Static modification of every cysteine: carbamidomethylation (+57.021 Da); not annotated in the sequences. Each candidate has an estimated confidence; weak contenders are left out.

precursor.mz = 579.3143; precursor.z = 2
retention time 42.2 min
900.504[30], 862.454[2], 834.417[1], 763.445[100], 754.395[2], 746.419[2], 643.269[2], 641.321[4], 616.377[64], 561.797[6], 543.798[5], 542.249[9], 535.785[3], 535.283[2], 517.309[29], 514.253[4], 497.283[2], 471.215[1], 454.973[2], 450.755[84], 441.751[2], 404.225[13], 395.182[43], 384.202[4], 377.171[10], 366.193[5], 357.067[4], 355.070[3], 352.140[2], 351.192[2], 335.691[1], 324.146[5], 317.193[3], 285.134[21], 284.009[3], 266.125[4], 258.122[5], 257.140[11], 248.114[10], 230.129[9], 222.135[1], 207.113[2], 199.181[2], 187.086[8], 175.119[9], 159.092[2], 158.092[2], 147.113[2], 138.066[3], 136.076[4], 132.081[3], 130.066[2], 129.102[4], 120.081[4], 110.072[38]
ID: AWHFVLSAAR 99%
Modifications: none; Molecular formula: C55H80N16O12; Calculated monoisotopic mass: 1156.6142 Da; Precursor error: -0.1 ppm; Explained intensity: 87%; Backbone bonds with an ion: 8 of 9; Source protein: SPRY domain-containing SOCS box protein 3 (SPSB3, Q6PJ21); Residues: 10-19; Protein's organism: Homo sapiens; Measured neutral mass: 1156.614 Da
Fragment assignments: y7+ (763.445), y8++ (450.755), y6+ (616.377), b3+ (395.182), immonium H (110.072), y8+ (900.504), y5+ (517.309), internal-HF (285.134), y4+ (404.225), internal-HF-CO (257.140), b3-H2O+ (377.171), a2+ (230.129), b4+ (542.249), y1+ (175.119), internal-WH (324.146), b2+ (258.122), y9++ (543.798), immonium F (120.081), a4+ (514.253), internal-HFV (384.202), b5+ (641.321), y3+ (317.193), y9-NH3++ iso1 (535.785), y7-NH3+ (746.419), immonium W (159.092), y9-NH3++ (535.283), y8-H2O++ (441.751), y1-NH3+ (158.092), b6+ (754.395), internal-HFVL (497.283), internal-WHF (471.215)

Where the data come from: The sample is from Homo sapiens. Digestion enzyme: trypsin. The technique used to fragment the peptides was HCD.